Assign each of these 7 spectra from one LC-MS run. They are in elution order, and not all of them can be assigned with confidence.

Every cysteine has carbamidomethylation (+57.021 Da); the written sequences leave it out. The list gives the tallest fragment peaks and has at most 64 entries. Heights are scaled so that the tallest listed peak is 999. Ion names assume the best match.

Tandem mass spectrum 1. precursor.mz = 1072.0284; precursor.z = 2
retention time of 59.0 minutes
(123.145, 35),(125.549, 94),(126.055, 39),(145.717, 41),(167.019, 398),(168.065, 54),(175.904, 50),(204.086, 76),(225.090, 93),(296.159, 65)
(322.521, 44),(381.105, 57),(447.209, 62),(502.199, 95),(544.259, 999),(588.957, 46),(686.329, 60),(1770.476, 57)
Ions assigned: -
Interpretation: not identified

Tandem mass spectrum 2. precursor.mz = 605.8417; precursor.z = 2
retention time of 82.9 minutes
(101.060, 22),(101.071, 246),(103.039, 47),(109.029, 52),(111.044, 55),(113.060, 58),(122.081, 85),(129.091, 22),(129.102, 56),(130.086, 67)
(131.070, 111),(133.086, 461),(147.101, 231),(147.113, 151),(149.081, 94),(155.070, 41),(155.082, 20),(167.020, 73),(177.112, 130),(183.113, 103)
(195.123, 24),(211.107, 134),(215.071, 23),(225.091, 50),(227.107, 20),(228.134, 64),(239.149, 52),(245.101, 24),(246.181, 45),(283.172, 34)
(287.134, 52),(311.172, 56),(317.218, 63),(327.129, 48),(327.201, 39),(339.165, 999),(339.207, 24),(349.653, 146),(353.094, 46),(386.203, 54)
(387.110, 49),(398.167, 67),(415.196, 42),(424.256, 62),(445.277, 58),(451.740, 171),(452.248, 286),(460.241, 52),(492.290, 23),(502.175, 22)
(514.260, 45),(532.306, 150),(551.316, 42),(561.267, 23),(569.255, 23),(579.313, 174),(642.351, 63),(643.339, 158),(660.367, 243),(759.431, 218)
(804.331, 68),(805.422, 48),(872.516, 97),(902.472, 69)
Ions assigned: -
Interpretation: no reliable match

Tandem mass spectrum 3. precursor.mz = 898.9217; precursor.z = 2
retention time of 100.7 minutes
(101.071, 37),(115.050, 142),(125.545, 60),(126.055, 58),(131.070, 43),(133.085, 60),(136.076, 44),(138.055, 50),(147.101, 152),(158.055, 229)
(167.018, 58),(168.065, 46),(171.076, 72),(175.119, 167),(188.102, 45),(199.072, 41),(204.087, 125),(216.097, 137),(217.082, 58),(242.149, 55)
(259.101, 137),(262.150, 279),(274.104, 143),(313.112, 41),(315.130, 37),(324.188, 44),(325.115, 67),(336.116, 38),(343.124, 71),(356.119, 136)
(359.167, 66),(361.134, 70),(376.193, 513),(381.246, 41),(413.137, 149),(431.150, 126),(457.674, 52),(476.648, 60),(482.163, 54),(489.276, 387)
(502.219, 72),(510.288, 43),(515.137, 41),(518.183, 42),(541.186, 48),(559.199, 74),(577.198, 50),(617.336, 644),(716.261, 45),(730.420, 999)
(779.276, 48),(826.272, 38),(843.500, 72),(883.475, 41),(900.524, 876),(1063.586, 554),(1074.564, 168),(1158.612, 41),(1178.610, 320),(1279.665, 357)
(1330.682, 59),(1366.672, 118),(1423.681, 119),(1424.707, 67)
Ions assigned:
- imm(Q), 101.071
- imm(Y), 136.076
- b1, 158.055
- y1, 175.119
- int TD-H2O, 199.072
- int TD, 217.082
- int LQ, 242.149
- b2, 259.101
- y2, 262.150
- int TDG, 274.104
- int DYG, 336.116
- b3-H2O, 356.119
- y3-NH3, 359.167
- int TDGS, 361.134
- y3, 376.193
- b4-H2O, 413.137
- b4, 431.150
- y4, 489.276
- b5, 518.183
- y5, 617.336
- y6, 730.420
- y7, 843.500
- y8, 900.524
- y9, 1063.586
- y10, 1178.610
- y11, 1279.665
Interpretation: (carb)-NTDGSTDYGILQINSR (probable)

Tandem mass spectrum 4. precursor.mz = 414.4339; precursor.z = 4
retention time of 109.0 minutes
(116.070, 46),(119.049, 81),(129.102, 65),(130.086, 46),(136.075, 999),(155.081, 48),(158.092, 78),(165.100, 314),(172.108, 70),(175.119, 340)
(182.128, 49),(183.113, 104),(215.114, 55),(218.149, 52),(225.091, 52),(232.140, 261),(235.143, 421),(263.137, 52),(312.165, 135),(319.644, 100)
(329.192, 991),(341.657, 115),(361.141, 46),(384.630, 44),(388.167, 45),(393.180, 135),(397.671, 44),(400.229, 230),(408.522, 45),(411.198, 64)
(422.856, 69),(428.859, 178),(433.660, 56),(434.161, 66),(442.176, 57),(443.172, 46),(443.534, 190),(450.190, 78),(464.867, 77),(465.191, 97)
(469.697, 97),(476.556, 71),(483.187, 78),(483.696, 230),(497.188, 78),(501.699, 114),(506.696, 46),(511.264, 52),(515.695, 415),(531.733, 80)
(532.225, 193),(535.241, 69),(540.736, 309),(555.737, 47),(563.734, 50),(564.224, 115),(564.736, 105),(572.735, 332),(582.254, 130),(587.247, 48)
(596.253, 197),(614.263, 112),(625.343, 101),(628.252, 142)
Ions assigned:
- imm(Y), 136.075
- int PG, 155.081
- y1-NH3, 158.092
- y3++, 165.100
- y1, 175.119
- y2-NH3, 215.114
- y2, 232.140
- a2, 235.143
- b2, 263.137
- y3-NH3, 312.165
- y3, 329.192
- y4, 400.229
- y5-NH3, 511.264
- y6, 625.343
Interpretation: YVTSAPM(ox)PEPQAPGR + a calcium ion in place of two protons (+37.947 Da) (site open) (possible)

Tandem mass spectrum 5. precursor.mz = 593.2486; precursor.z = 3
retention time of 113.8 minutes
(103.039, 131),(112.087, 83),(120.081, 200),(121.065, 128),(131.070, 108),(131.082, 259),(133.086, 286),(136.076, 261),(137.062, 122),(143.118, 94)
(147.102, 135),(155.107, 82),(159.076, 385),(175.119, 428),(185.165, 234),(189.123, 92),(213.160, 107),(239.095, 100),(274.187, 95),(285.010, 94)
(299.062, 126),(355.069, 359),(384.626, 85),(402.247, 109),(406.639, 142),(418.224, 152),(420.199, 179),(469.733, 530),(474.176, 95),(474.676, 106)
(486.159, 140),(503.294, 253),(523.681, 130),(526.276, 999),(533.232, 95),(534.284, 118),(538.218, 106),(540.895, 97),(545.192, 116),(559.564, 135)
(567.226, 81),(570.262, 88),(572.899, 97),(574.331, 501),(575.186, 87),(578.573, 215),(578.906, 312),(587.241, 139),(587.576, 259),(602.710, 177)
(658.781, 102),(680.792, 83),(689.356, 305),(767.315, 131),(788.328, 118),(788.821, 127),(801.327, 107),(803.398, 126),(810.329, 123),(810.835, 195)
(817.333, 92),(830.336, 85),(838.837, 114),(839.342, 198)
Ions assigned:
- imm(R-NH3), 112.087
- a2, 131.082
- imm(Y), 136.076
- b2, 159.076
- y1, 175.119
- y2, 274.187
- y3, 402.247
- y4, 503.294
- y15+++, 559.564
- y5, 574.331
- p-H2O+++, 587.241
- p-NH3+++, 587.576
- y11++, 680.792
- y6, 689.356
- y14-H2O++, 801.327
- y7, 803.398
- y14++, 810.329
- y14++ 13C, 810.835
- y15-NH3++, 830.336
Interpretation: TGSGDIENYNDATQVR with a potassium ion in place of a proton (+37.956 Da); the site is not settled (probable)

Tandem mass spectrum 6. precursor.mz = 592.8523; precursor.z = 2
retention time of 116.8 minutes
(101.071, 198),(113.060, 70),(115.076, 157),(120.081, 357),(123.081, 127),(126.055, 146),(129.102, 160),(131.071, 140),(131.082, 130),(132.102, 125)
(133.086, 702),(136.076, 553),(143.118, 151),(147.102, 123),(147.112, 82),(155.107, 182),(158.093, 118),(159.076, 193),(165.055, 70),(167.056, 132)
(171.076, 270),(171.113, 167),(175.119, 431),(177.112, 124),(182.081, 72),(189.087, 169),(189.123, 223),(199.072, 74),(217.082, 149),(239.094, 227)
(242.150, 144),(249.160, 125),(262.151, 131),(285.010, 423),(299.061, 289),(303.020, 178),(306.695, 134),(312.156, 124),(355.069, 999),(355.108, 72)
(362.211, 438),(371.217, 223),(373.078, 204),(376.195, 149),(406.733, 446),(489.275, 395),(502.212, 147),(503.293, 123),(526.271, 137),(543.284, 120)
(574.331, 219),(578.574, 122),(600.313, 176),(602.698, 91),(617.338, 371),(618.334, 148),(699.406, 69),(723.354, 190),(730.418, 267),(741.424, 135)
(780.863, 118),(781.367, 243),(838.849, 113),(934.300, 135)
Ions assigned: -
Interpretation: no reliable match

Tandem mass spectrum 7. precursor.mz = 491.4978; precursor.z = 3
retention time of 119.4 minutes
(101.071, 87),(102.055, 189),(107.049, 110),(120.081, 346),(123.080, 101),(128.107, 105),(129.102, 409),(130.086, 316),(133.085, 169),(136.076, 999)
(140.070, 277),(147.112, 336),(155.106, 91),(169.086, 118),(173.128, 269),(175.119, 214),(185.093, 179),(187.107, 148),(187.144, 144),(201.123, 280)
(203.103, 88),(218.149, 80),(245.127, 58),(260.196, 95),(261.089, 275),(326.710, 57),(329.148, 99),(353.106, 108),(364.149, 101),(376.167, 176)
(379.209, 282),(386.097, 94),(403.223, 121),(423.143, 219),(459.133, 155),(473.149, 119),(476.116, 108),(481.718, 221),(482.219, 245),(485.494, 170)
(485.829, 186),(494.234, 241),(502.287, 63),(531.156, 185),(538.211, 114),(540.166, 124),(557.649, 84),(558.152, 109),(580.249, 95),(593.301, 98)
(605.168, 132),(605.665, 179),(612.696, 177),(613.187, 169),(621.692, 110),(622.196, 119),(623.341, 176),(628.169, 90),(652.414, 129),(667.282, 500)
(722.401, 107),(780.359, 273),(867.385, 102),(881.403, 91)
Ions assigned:
- a1, 102.055
- y1-H2O, 129.102
- y1-NH3, 130.086
- imm(Y), 136.076
- y1, 147.112
- y2-NH3, 201.123
- a2, 203.103
- y2, 218.149
- p-H2O+++, 485.494
- p-H2O+++ 13C, 485.829
- y9-H2O++, 531.156
- y4, 538.211
- y9++, 540.166
- y10-H2O++, 612.696
- y10-NH3++, 613.187
- y10++, 621.692
- y10++ 13C, 622.196
Interpretation: ETYGEMADCCAK, carrying a calcium ion in place of two protons (+37.947 Da) at an undetermined site (possible)

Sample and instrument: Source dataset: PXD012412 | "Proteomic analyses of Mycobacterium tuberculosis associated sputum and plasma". Species listed for the study: Mycobacterium tuberculosis and Homo sapiens. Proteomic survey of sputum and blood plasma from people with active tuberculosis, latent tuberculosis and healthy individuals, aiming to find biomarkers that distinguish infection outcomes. Recorded for this sample: material: blood plasma; extract: FASP tryptic digest. The digesting enzyme was trypsin. Tandem mass spectra were obtained on Q Exactive by means of HCD fragmentation.